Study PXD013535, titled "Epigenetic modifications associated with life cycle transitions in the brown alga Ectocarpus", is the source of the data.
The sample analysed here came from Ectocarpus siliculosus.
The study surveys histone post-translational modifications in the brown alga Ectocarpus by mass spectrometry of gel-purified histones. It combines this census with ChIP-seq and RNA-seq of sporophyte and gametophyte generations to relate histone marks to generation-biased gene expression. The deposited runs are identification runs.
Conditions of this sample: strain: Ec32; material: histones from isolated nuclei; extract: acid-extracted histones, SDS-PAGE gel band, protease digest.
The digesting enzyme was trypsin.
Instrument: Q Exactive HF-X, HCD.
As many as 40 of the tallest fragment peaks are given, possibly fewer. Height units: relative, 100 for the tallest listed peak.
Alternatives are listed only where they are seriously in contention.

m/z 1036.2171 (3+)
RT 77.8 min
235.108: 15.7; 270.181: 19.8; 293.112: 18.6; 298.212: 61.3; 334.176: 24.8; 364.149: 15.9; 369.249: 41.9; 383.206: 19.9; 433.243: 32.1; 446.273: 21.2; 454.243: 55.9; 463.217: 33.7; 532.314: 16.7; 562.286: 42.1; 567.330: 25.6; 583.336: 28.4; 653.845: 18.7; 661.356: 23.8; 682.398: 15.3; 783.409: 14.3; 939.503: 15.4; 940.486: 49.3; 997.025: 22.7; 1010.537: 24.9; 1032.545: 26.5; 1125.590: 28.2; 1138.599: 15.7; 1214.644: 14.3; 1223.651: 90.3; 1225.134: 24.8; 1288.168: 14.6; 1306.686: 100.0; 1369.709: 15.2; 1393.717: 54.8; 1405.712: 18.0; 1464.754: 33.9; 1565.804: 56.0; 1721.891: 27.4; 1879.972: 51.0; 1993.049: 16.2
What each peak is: 446.273: y4, 583.336: y5 +H, 682.398: y6 +V, 939.503: y8 +QE, 1010.537: y9 +A, 1138.599: y10 +Q, 1306.686: y12 +PA, 653.845: y12^2+, 1393.717: y13 +S, 1464.754: y14 +A, 1565.804: y15 +T, 783.409: y15^2+, 1721.891: y17 +GV, 1879.972: y19 +GT, 940.486: y19^2+, 1993.049: y20 +I, 997.025: y20^2+, 1032.545: y21^2+ +A, 1125.590: y22^2+ +W, 1223.651: y24^2+ +PV, 1288.168: y25^2+ +E, 1369.709: y26^2+ +Y, 298.212: b3 +VVV, 369.249: b4 +A, 532.314: b5 +Y, 661.356: b6 +E, 1214.644: y24-18^2+, 235.108: int. AY, 270.181: int. VVA, 293.112: int. YE, 334.176: int. VAY, 364.149: int. AYE, 383.206: int. PVW, 433.243: int. VVAY, 454.243: int. PVWA, 463.217: int. VAYE, 567.330: int. PVWAI
Ranked matches:
1) VVVAYEPVWAIGTGVTASPAQAQEVHSAIR: 99%
Modifications: none
Molecular formula: C140H220N38O42
Precursor mass error: +1.5 ppm
Backbone bonds with an ion: 19 of 29
Protein match: Triosephosphate isomerase (TPI, D7G091)
Residues: 167-196
Residues whose order the peaks leave open: P7-V8, G12-T13, G14-V15, P19-A20, Q23-E24, S27-R30